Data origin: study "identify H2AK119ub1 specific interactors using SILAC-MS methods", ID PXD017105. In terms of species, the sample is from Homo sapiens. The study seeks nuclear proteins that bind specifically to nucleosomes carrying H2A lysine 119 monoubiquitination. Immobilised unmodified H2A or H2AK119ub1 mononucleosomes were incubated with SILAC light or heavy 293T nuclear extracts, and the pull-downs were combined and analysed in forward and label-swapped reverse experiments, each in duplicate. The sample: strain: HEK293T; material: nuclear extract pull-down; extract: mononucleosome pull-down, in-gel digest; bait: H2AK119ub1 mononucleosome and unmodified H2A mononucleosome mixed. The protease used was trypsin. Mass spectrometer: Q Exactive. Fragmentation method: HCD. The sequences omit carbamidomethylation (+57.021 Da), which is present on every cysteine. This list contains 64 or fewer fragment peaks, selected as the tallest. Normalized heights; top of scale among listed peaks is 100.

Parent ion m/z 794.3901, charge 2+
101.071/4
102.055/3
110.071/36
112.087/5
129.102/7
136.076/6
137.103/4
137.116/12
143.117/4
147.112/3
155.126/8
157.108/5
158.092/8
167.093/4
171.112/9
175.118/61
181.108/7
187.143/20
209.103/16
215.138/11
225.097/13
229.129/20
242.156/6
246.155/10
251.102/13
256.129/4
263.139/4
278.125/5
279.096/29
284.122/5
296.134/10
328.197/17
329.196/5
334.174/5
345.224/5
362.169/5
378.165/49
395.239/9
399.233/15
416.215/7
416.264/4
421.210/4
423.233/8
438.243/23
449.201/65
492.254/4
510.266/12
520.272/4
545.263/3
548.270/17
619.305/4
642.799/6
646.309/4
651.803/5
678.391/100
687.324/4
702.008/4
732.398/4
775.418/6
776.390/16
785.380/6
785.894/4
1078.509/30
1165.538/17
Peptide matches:
#1 TIAHSPTSFTESSSK[Label:13C(6)15N(2)] | 99%
Modified residues: a heavy SILAC label on K15
Chemical formula: C61[13C]6H106N16[15N]2O26
Calculated monoisotopic mass: 1586.7668 Da
Precursor mass error: -0.7 ppm
Backbone bonds with an ion: 8 of 14
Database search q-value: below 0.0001
Protein: Histone-lysine N-methyltransferase 2A (KMT2A, Q03164)
Location: 2094-2108
Residues the ladder does not order: T1-I2, P6-F9, E11-S13
Peak identities:
y1	155.126
y2	242.156
y5	545.263
y6	646.309
y10	1078.509
y11	1165.538
y12^2	651.803
y13^2	687.324
b2	215.138
b4	423.233
b5	510.266
y1-H2O	137.116
y12-H2O^2	642.799
b5-H2O	492.254
a2	187.143
a4	395.239
prec-H2O^2	785.380
int(AHS-H2O)	278.125
int(AHS)	296.134
int(FTE)	378.165
imm E	102.055
imm H	110.071